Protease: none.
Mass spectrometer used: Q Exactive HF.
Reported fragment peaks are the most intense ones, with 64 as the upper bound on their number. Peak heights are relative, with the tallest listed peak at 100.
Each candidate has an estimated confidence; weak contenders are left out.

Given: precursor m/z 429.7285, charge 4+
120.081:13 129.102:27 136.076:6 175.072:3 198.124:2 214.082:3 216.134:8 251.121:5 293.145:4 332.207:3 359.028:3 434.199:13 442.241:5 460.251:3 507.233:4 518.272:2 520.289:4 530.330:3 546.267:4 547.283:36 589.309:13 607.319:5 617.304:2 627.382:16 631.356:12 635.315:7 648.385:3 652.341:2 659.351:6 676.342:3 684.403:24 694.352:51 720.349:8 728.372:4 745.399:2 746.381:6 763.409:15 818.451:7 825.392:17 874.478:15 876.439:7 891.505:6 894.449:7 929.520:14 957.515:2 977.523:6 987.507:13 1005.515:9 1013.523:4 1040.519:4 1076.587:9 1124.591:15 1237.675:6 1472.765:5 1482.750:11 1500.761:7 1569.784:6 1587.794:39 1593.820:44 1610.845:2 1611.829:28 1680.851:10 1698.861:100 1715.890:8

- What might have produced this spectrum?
  KDRYISKMFLRGDS
Match probability: 0.99
Competing matches: none found

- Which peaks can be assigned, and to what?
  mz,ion
694.352,y6
1593.820,b13-NH3
1587.794,y13
547.283,y5
825.392,y7
763.409,b6
874.478,b7-NH3
120.081,immonium F
434.199,y4
1005.515,b8-NH3
1715.890,precursor
216.134,a2
891.505,b7
659.351,b5-NH3
136.076,immonium Y
746.381,b6-NH3
1569.784,y13-H2O
1472.765,y12
442.241,internal LRGD
1040.519,y9
728.372,y12-NH3 2+
546.267,b4-NH3
520.289,internal RYIS
676.342,y6-H2O
1610.845,b13
745.399,b6-H2O

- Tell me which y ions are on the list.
  y4, y5, y6, y7, y9, y12 and y13.

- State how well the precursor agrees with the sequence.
  The deviation from the calculated m/z of 429.7279 is +1.4 ppm.

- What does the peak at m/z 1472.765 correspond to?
  At m/z 1472.765: y12, corresponding to the last 12 residues (RYISKMFLRGDS), charge 1+.